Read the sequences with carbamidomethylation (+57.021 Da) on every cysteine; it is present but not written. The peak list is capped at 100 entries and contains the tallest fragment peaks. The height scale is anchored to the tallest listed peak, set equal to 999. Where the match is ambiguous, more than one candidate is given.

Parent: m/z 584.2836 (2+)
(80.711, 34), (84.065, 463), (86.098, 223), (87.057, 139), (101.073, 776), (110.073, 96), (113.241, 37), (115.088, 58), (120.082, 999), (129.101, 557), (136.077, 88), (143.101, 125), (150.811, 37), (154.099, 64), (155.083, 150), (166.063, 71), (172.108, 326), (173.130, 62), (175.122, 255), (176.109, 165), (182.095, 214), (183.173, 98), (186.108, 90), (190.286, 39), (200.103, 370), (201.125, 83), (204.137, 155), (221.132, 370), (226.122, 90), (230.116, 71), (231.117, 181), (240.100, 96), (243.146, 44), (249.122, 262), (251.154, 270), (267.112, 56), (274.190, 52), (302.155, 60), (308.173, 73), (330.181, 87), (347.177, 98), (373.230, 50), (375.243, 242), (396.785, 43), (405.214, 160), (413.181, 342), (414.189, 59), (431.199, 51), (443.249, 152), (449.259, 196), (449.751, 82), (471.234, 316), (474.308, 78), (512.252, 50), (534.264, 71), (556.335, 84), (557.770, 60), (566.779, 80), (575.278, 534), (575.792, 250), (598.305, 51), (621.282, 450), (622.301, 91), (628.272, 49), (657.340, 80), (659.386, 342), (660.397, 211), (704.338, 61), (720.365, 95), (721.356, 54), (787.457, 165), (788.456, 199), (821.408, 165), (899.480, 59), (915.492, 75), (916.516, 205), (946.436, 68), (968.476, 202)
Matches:
#1 QAFTVSESNKG, probability 99%
Calculated mass: 1166.5568 Da
Mass error: -3.5 ppm
Cleavages seen: 7 of 10
Protein match: Tol-Pal system protein TolQ (tolQ, P0ABV0)
Measured neutral mass: 1166.553 Da
Order not fixed by the main ion series: Q1-A2, S8-N9, K10-G11
Fragment ions: 87.057 -> imm(N) | 101.073 -> a1 | 120.082 -> imm(F) | 172.108 -> a2 | 182.095 -> b2-H2O | 200.103 -> b2 | 204.137 -> y2 | 330.181 -> internal SNK | 347.177 -> b3 | 405.214 -> y4 | 431.199 -> b4-NH3 | 534.264 -> y5 | 575.278 -> parent-H2O++ | 621.282 -> y6 | 720.365 -> y7 | 821.408 -> y8 | 946.436 -> b9-H2O | 968.476 -> y9

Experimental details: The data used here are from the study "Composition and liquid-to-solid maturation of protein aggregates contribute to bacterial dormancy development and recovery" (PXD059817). Sample: Escherichia coli. The study examines how protein aggregation, especially of energy-related proteins, drives ATP depletion and dormancy in Escherichia coli, and how aggregates mature from liquid-like condensates to solid aggregates during the transition from persister to viable-but-nonculturable state. Insoluble protein aggregates were isolated from cultures and analysed by proteomics; only one run is deposited. Sample conditions: material: cells; extract: insoluble protein aggregates (detergent-washed pellet). Digestion of the proteins employed trypsin. Mass spectrometer used: Q Exactive HF.